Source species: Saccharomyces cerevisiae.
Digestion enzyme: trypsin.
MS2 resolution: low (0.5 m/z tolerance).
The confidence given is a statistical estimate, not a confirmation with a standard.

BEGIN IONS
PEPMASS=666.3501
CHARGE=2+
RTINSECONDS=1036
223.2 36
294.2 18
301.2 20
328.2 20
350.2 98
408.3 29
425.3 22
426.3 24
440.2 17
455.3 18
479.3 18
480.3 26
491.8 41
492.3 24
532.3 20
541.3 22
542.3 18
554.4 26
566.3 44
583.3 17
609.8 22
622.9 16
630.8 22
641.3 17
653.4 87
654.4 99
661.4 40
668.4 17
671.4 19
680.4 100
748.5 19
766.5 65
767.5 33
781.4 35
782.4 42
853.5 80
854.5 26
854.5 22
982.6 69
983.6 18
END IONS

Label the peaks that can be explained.
y(3) +IHR: 425.3
y(5) +ID: 653.4
y(6) +L: 766.5
y(7) +S: 853.5
y(8) +E: 982.6
y(8) 2+: 491.8
y(9) 2+ +V: 541.3
y(10) 2+ +Y: 622.9
b(3) +SYV: 350.2
b(4) +E: 479.3
b(5) +S: 566.3
y(2)-H2O: 294.2
y(3)-NH3: 408.3
y(6)-H2O: 748.5
b(6)-H2O: 661.4
a(2): 223.2
y(6) isotope: 767.5
y(7) isotope: 854.5
y(8) isotope: 983.6

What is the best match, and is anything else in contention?
* SYVESLIDIHR - 0.99

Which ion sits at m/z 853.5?
That peak, m/z 853.5, is y(7): the last 7 residues (SLIDIHR), charge 1+.

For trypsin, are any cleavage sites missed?
None were missed.